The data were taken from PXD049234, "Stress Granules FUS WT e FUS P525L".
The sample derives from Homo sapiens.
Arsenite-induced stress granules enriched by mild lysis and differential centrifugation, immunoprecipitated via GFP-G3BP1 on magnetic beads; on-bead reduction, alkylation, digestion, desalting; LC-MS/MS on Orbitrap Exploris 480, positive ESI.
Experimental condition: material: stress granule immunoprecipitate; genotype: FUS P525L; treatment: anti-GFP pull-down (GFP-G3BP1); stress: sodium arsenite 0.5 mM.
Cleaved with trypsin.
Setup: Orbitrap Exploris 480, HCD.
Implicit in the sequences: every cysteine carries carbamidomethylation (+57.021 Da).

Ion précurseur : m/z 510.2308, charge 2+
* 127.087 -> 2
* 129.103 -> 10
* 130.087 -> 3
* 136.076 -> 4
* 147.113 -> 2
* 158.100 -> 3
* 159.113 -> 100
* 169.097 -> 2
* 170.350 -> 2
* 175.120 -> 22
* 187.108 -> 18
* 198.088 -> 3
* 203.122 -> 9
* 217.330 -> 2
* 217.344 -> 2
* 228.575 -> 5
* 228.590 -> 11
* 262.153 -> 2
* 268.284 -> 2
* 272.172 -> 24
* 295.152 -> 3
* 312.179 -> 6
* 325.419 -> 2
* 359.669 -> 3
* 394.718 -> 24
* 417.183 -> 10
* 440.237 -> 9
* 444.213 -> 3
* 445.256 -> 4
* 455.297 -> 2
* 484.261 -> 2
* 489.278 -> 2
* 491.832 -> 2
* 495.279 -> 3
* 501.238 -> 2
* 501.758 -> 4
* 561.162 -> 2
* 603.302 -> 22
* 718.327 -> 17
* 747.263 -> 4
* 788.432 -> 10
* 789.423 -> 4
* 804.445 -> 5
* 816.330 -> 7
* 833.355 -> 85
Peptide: SVDDYQHR (0.99)
PTMs: none | Calculated monoisotopic mass: 1018.4468 Da | Precursor error: +0.2 ppm | Backbone bonds with an ion: 6 of 7 | From protein: Centrosomal protein of 135 kDa (CEP135, Q66GS9) | Species: Homo sapiens
What each peak is:
* 127.087 -> 2 "?"
* 129.103 -> 10 "?"
* 130.087 -> 3 "?"
* 136.076 -> 4 "imm. Y"
* 147.113 -> 2 "?"
* 158.100 -> 3 "?"
* 159.113 -> 100 "a2"
* 169.097 -> 2 "b2-H2O"
* 170.350 -> 2 "?"
* 175.120 -> 22 "y1"
* 187.108 -> 18 "b2"
* 198.088 -> 3 "?"
* 203.122 -> 9 "?"
* 217.330 -> 2 "?"
* 217.344 -> 2 "?"
* 228.575 -> 5 "?"
* 228.590 -> 11 "?"
* 262.153 -> 2 "?"
* 268.284 -> 2 "?"
* 272.172 -> 24 "?"
* 295.152 -> 3 "y2-NH3"
* 312.179 -> 6 "y2"
* 325.419 -> 2 "?"
* 359.669 -> 3 "y5++"
* 394.718 -> 24 "?"
* 417.183 -> 10 "y6++"
* 440.237 -> 9 "y3"
* 444.213 -> 3 "?"
* 445.256 -> 4 "?"
* 455.297 -> 2 "?"
* 484.261 -> 2 "?"
* 489.278 -> 2 "?"
* 491.832 -> 2 "?"
* 495.279 -> 3 "?"
* 501.238 -> 2 "?"
* 501.758 -> 4 "?"
* 561.162 -> 2 "?"
* 603.302 -> 22 "y4"
* 718.327 -> 17 "y5"
* 747.263 -> 4 "?"
* 788.432 -> 10 "?"
* 789.423 -> 4 "?"
* 804.445 -> 5 "?"
* 816.330 -> 7 "y6-NH3"
* 833.355 -> 85 "y6"